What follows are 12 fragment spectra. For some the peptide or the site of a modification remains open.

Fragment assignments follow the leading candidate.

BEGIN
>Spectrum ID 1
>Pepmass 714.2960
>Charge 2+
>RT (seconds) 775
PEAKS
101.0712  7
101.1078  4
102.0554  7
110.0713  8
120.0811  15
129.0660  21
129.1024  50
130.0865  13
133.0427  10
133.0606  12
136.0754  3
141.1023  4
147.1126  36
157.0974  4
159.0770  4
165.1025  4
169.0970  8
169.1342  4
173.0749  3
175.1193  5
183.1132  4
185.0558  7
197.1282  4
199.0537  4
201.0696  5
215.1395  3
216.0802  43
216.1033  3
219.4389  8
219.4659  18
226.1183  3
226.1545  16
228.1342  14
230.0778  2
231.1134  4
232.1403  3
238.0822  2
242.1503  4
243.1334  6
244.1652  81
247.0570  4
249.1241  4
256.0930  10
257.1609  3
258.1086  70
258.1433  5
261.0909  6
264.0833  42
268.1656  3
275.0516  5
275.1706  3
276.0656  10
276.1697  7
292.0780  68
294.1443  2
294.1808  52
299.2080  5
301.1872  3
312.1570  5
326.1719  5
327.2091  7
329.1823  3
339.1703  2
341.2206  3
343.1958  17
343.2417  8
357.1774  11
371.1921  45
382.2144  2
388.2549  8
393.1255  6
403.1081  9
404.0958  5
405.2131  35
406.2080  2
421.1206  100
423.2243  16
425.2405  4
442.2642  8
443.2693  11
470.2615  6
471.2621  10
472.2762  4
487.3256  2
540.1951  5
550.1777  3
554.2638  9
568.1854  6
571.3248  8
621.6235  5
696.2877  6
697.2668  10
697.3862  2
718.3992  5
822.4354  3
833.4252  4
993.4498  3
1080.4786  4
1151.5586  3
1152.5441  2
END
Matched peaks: y1 = 147.1126, y3 = 301.1872, y5 = 571.3248, y6 = 718.3992, y7 = 833.4252, y8 = 993.4498, y9 = 1080.4786, b2 = 276.0656, y1-H2O = 129.1024, y1-NH3 = 130.0865, imm. K = 101.1078, imm. F = 120.0811, imm. C(cam) = 133.0427
Proposed peptide: DC(cam)ASC(cam)DFNRPGK picked at isotope +1
Est. probability: 65%

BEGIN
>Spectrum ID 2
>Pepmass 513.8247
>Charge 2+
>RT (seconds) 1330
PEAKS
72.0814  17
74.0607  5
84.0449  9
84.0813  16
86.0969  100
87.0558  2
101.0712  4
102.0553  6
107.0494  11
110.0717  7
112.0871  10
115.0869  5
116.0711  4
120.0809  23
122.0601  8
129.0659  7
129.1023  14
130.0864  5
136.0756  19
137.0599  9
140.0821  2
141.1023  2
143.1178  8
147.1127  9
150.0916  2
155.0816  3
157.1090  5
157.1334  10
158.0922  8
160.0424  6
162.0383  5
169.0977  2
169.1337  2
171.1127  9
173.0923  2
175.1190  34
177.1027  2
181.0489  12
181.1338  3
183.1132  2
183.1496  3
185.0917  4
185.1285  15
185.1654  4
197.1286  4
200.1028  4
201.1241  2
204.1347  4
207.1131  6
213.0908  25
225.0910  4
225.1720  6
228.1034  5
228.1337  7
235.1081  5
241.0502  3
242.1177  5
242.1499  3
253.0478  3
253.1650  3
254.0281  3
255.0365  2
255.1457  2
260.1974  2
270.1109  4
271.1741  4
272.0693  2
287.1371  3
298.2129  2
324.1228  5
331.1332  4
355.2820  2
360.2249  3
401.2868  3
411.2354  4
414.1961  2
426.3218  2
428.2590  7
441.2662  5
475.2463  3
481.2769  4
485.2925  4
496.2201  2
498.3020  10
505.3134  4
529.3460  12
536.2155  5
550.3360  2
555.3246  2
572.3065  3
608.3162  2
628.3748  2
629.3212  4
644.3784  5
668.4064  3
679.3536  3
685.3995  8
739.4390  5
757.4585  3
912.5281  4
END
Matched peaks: y1 = 175.1190, y3 = 401.2868, y4 = 529.3460, y5 = 644.3784, y6 = 757.4585, b4 = 498.3020, b6 = 739.4390, y1-H2O = 157.1090, y1-NH3 = 158.0922, y2-NH3 = 271.1741, b2-NH3 = 253.1650, b4-NH3 = 481.2769, a3 = 355.2820, precursor-NH3^2 = 505.3134, imm. Q-NH3 = 84.0449, imm. L/I = 86.0969, imm. Q = 101.0712, imm. R-NH3 = 112.0871
Proposed peptide: RLLDQLLR
Est. probability: 99%
Share of listed intensity explained: 33%
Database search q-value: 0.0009
Specificity: one end was not made by the enzyme

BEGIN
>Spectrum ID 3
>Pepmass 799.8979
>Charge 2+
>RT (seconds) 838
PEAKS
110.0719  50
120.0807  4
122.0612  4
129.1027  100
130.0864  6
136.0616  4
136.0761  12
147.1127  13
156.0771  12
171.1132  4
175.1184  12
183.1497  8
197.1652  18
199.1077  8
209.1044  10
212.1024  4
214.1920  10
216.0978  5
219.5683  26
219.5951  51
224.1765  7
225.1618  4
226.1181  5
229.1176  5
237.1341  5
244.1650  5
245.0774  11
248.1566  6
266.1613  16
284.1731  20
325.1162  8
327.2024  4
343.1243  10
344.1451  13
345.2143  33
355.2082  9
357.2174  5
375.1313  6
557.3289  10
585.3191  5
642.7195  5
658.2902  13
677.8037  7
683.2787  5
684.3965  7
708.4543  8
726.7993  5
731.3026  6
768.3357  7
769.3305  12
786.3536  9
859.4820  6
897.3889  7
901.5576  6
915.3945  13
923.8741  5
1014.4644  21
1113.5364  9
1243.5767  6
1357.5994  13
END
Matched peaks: y1 = 147.1127, y2 = 284.1731, y3 = 355.2082, y5 = 658.2902, y6 = 786.3536, y7 = 915.3945, y8 = 1014.4644, y9 = 1113.5364, y11 = 1357.5994, b3 = 357.2174, b5 = 585.3191, b6 = 684.3965, y1-H2O = 129.1027, y1-NH3 = 130.0864, y2-H2O = 266.1613, y6-H2O = 768.3357, y6-NH3 = 769.3305, y7-H2O = 897.3889, b2-H2O = 224.1765, b2-NH3 = 225.1618, a2 = 214.1920, a5 = 557.3289, internal-DEV = 344.1451, internal-C(cam)E(me)A = 375.1313, imm. H = 110.0719
Proposed peptide: KIDEVVEQC(cam)E(me)AHK
Est. probability: 90%
Share of listed intensity explained: 54%
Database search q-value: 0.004

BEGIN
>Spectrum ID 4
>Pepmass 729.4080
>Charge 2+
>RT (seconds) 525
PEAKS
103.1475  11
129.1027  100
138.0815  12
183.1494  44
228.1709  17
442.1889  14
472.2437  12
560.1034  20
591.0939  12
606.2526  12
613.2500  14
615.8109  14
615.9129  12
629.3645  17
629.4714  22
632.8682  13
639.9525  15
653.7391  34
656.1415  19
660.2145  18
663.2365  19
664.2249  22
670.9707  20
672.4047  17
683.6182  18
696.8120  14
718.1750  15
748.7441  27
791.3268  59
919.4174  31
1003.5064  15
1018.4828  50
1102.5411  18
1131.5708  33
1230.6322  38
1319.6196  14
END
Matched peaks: y4 = 442.1889, y7 = 791.3268, y8 = 919.4174, y9 = 1018.4828, y10 = 1131.5708, y11 = 1230.6322, b2 = 228.1709, y1-H2O = 129.1027
Proposed peptide: KVVIVKPHDEGSK with a sodium ion in place of a proton (+21.982 Da); the site is not settled
Est. probability: 90%

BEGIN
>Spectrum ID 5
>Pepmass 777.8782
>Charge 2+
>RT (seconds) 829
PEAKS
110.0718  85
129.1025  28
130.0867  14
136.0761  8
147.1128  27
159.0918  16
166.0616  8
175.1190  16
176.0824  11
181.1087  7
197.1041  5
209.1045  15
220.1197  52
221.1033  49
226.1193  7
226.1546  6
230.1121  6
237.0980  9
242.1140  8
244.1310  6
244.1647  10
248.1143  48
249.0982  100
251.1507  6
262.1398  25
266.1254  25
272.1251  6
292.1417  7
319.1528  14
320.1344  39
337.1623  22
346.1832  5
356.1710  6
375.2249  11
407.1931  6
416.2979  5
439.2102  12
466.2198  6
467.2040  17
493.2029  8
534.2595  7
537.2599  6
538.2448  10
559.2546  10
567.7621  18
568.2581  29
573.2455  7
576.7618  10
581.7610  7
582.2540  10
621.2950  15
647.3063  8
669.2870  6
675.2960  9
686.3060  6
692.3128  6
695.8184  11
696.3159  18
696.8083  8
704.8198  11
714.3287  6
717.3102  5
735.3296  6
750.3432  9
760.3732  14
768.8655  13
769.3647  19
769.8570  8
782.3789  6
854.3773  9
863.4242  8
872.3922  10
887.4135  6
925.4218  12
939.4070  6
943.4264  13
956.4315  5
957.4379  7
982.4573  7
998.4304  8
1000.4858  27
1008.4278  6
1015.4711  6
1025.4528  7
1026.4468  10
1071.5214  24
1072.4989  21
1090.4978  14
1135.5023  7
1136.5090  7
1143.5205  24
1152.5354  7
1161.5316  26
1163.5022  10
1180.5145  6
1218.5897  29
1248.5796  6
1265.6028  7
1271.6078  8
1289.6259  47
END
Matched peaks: y1 = 147.1128, y2 = 262.1398, y3 = 375.2249, y6 = 750.3432, y7 = 863.4242, y8 = 1000.4858, y9 = 1071.5214, y10 = 1218.5897, y11 = 1289.6259, b2 = 266.1254, b3 = 337.1623, b8 = 956.4315, b10 = 1180.5145, b11^2 = 647.3063, b12^2 = 704.8198, y1-H2O = 129.1025, y1-NH3 = 130.0867, y2-H2O = 244.1310, y11-H2O = 1271.6078, b2-H2O = 248.1143, b2-NH3 = 249.0982, b3-H2O = 319.1528, b3-NH3 = 320.1344, b4-H2O = 466.2198, b4-NH3 = 467.2040, b5-H2O = 537.2599, b5-NH3 = 538.2448, b6-NH3 = 675.2960, b8-NH3 = 939.4070, b9-H2O = 1025.4528, b9-NH3 = 1026.4468, b10-NH3 = 1163.5022, b10-H2O^2 = 581.7610, b10-NH3^2 = 582.2540, b12-H2O^2 = 695.8184, b12-NH3^2 = 696.3159, a10 = 1152.5354, precursor-H2O^2 = 768.8655, precursor-NH3^2 = 769.3647, internal-HA-CO = 181.1087, internal-HA = 209.1045, internal-HI = 251.1507, internal-HAF = 356.1710, imm. H = 110.0718
Proposed peptide: QHAFAHIESHLDK with a sodium ion in place of a proton (+21.982 Da); the site is not settled
Est. probability: 90%

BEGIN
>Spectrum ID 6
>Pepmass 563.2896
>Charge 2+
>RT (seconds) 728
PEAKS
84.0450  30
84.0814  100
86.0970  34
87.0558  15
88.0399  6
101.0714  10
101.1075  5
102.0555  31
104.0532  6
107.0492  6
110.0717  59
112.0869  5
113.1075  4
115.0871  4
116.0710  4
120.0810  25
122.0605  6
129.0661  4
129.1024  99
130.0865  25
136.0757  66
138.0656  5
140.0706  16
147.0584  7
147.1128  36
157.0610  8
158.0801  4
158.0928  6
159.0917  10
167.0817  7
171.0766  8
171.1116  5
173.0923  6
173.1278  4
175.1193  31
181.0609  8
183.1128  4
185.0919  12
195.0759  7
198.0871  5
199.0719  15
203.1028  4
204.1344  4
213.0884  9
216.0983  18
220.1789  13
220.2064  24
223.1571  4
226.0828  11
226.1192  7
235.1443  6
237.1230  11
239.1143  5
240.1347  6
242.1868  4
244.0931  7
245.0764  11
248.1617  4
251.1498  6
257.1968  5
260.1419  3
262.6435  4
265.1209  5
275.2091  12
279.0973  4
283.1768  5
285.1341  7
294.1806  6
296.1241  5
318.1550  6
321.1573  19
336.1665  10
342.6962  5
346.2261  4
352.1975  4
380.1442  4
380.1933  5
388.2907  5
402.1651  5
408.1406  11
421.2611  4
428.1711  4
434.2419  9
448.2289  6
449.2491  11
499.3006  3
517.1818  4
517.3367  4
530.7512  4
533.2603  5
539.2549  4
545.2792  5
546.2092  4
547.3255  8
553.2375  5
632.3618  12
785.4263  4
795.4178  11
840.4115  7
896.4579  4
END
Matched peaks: y1 = 147.1128, y2 = 321.1573, y3 = 434.2419, y4 = 547.3255, y5^2 = 342.6962, y6 = 785.4263, b2 = 244.0931, y1-H2O = 129.1024, y1-NH3 = 130.0865, b2-H2O = 226.0828, a1 = 87.0558, a2 = 216.0983, internal-PTH-H2O = 318.1550, internal-PTH = 336.1665, internal-THI = 352.1975, internal-PTHI = 449.2491, imm. E-H2O = 84.0450, imm. K-NH3 = 84.0814, imm. L/I = 86.0970, imm. K = 101.1075, imm. E = 102.0555, imm. H = 110.0717
Proposed peptide: NEPTHIIC(pam)K
Est. probability: 75%

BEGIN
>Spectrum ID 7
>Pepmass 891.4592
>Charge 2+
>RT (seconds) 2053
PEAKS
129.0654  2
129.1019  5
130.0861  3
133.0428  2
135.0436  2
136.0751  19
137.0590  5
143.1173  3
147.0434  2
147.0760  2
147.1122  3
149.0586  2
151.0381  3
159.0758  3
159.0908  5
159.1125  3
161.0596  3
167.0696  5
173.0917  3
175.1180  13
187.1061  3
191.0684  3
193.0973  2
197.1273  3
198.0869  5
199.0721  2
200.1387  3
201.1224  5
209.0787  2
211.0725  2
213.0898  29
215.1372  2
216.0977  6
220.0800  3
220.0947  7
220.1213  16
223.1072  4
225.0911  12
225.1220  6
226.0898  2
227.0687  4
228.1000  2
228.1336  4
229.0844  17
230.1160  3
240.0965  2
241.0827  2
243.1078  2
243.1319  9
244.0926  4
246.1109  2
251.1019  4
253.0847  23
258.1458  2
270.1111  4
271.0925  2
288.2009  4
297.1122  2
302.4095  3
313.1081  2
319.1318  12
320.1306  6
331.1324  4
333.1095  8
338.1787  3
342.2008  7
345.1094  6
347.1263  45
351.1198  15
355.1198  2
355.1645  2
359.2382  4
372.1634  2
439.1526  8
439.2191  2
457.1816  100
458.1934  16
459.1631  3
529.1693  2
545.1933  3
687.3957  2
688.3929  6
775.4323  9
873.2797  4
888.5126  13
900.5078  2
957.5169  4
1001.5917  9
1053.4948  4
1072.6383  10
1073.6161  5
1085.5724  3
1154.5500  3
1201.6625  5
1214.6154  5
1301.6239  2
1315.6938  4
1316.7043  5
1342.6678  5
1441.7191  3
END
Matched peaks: y1 = 175.1180, y2 = 288.2009, y3 = 359.2382, y6 = 688.3929, y7 = 775.4323, y8 = 888.5126, y9 = 1001.5917, y10 = 1072.6383, y11 = 1201.6625, y12 = 1315.6938, b2 = 251.1019, a2 = 223.1072, imm. Y = 136.0751, y12 13C = 1316.7043
Proposed peptide: YSSQNEAILSTVEALR picked at isotope +1
Est. probability: 85%
Could also be: YSSQN(deam)EAILSTVEALR, probability 10%
Either deamidation, or the instrument picked a heavier isotope.
Share of listed intensity explained: 17%
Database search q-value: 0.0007

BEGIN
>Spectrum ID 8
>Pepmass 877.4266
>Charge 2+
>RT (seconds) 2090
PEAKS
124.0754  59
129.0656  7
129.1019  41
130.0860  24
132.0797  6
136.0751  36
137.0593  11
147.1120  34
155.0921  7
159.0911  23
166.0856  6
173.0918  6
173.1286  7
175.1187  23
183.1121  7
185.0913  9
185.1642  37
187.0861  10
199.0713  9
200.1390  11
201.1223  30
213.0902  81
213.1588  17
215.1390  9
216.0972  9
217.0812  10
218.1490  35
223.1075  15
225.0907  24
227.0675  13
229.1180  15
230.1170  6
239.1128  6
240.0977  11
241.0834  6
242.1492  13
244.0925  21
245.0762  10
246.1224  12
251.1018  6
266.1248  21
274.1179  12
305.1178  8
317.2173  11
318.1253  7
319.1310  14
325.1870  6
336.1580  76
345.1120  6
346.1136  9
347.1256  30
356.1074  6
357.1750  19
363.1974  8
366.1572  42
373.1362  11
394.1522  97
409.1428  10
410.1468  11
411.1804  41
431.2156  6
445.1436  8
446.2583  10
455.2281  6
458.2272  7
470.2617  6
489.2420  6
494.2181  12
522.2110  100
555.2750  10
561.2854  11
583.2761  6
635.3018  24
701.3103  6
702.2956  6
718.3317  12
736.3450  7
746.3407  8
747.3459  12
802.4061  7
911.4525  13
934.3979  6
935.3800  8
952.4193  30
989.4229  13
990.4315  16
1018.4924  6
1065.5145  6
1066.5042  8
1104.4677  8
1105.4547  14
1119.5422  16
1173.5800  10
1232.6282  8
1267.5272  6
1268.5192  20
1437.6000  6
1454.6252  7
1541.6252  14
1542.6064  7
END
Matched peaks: y1 = 147.1120, y2 = 218.1490, y3 = 317.2173, y4 = 446.2583, y5 = 561.2854, y9 = 1018.4924, y10 = 1119.5422, y11 = 1232.6282, b2 = 274.1179, b3 = 411.1804, b4 = 522.2110, b5 = 635.3018, b6 = 736.3450, b8 = 952.4193, b9 = 1065.5145, y1-H2O = 129.1019, y1-NH3 = 130.0860, y2-H2O = 200.1390, y2-NH3 = 201.1223, b6-H2O = 718.3317, b8-H2O = 934.3979, b8-NH3 = 935.3800, a2 = 246.1224, a4 = 494.2181, internal-DLQ = 357.1750, internal-QDE = 373.1362
Proposed peptide: C(cam)IHQ(-nh3)LTTDLQDEVAK
Est. probability: 75%

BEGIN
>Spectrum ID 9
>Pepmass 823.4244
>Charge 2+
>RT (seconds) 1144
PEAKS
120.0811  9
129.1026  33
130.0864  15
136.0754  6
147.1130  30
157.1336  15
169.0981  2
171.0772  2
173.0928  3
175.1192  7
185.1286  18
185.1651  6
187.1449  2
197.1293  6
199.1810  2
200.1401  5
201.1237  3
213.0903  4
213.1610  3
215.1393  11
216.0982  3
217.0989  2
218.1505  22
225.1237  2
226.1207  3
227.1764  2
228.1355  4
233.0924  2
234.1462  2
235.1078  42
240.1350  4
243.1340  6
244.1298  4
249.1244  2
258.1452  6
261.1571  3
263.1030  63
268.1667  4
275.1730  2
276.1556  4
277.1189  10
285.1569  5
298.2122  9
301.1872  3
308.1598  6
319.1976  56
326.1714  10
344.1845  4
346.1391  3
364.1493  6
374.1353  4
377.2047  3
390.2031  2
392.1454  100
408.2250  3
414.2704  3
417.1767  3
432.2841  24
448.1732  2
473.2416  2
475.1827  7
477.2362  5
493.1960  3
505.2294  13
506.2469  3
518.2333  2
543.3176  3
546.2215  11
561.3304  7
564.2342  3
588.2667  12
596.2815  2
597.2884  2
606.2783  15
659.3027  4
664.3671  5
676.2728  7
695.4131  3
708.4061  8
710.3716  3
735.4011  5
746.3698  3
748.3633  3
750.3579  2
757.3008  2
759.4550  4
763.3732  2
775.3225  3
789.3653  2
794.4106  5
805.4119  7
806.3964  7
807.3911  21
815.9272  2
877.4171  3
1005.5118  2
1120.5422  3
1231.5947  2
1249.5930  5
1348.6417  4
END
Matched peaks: y1 = 147.1130, y2 = 276.1556, y3 = 377.2047, y4 = 506.2469, y7 = 877.4171, y8 = 1005.5118, y9 = 1120.5422, y10 = 1249.5930, y11 = 1348.6417, b2 = 185.1286, b3 = 298.2122, y1-H2O = 129.1026, y1-NH3 = 130.0864, y2-H2O = 258.1452, a2 = 157.1336
Proposed peptide: AIIVEDKEELETEK
Est. probability: 90%
Share of listed intensity explained: 18%
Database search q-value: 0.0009
Specificity: one end was not made by the enzyme

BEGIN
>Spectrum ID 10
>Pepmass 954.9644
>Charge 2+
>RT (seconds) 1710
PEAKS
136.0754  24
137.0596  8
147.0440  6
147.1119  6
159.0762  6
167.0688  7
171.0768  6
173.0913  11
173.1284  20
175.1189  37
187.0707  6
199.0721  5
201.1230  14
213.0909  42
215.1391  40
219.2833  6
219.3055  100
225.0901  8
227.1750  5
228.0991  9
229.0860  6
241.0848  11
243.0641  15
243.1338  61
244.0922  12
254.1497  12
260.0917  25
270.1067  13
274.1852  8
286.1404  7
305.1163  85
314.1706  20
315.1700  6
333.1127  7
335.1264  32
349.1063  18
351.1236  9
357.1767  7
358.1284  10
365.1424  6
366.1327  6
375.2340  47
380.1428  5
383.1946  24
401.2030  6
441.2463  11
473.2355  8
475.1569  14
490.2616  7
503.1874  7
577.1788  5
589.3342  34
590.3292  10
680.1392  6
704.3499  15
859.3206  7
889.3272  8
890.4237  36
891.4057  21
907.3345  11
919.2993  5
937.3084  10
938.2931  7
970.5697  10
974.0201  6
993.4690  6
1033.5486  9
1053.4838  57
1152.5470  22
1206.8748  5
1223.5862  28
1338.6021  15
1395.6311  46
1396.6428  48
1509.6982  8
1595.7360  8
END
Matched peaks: y1 = 175.1189, y2 = 274.1852, y3 = 375.2340, y4 = 490.2616, y5 = 589.3342, y6 = 704.3499, y8 = 890.4237, y9 = 1053.4838, y10 = 1152.5470, y11 = 1223.5862, y12 = 1338.6021, y13 = 1395.6311, y15 = 1595.7360, b2 = 243.1338, b3 = 314.1706, b4 = 401.2030, y4-NH3 = 473.2355, b4-H2O = 383.1946, a2 = 215.1391, internal-AS = 159.0762, internal-SI-CO = 173.1284, internal-DA = 187.0707, internal-SI = 201.1230, internal-GDA = 244.0922, internal-IGD = 286.1404, internal-IGDA = 357.1767, imm. Y = 136.0754, y13 13C = 1396.6428
Proposed peptide: LEASIGDAVYGEDVDTVR
Est. probability: 99%
Share of listed intensity explained: 50%
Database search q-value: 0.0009
Specificity: one end was not made by the enzyme

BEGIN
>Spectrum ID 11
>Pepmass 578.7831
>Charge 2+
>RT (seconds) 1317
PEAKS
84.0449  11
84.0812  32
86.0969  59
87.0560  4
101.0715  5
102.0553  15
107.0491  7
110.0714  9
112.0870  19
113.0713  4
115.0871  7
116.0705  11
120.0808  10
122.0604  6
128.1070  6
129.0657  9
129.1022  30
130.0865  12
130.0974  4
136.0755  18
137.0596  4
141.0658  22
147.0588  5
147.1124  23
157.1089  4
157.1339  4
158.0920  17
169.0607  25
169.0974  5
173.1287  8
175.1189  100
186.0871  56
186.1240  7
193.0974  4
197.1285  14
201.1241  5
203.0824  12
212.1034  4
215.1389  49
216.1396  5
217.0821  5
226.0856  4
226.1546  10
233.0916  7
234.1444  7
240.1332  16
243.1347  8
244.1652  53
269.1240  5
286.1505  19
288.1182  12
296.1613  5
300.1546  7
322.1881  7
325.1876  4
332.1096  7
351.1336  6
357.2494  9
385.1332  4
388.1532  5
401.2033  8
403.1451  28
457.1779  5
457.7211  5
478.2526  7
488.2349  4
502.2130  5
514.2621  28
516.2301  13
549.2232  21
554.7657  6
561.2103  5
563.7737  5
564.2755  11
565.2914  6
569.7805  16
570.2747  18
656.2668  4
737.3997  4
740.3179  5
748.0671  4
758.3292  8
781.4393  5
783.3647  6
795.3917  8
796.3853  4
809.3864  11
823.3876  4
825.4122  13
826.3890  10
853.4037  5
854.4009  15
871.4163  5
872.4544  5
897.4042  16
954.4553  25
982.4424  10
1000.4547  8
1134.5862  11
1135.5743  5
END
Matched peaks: y1 = 175.1189, y6 = 871.4163, y7 = 1000.4547, b2 = 286.1505, b5 = 740.3179, b6 = 853.4037, b7 = 982.4424, y1-H2O = 157.1089, y1-NH3 = 158.0920, y6-NH3 = 854.4009, b2-NH3 = 269.1240, a7 = 954.4553, precursor-H2O^2 = 569.7805, precursor-NH3^2 = 570.2747, imm. E-H2O = 84.0449, imm. L/I = 86.0969, imm. E = 102.0553, imm. R-NH3 = 112.0870
Proposed peptide: REEM(ox)RIER with a sodium ion in place of a proton (+21.982 Da) (unlocalised)
Est. probability: 90%

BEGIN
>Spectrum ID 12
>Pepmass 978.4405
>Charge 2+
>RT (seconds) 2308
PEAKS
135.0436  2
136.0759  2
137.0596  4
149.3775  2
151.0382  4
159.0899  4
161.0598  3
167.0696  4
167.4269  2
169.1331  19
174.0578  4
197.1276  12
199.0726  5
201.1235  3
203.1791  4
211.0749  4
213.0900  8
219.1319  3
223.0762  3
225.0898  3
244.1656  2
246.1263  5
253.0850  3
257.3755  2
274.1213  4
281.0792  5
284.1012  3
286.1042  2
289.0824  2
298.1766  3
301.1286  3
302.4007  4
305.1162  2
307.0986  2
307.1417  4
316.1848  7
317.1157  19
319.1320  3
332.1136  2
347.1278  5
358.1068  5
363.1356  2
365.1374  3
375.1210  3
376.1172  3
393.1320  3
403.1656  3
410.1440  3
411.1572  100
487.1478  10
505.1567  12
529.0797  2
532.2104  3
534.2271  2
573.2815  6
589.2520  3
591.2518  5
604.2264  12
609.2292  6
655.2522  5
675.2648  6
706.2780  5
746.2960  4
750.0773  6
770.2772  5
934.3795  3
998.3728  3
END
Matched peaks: y2 = 219.1319, y3 = 316.1848, b2 = 274.1213, b3 = 403.1656, b4 = 532.2104, b8 = 998.3728, y2-H2O = 201.1235, y3-H2O = 298.1766, a2 = 246.1263, imm. Y = 136.0759, imm. W = 159.0899
Proposed peptide: C(cam)IEEYSDTIWNVEPVT picked at isotope +1
Est. probability: 65%
Could also be: C(cam)IEEYSDTIWN(deam)VEPVT, probability 5%
Either deamidation, or the instrument picked a heavier isotope.

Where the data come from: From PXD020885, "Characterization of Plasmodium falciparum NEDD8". Derived from Saccharomyces cerevisiae. Sample conditions: strain: BY4741; material: anti-HA immunoprecipitate of cell lysate; genotype: rub1 deletion expressing HA-tagged P. falciparum NEDD8; treatment: anti-HA immunoprecipitation; medium: YPD; extract: in-gel tryptic digest. Digestion was done with trypsin. How were the spectra acquired? On Q Exactive HF, using HCD.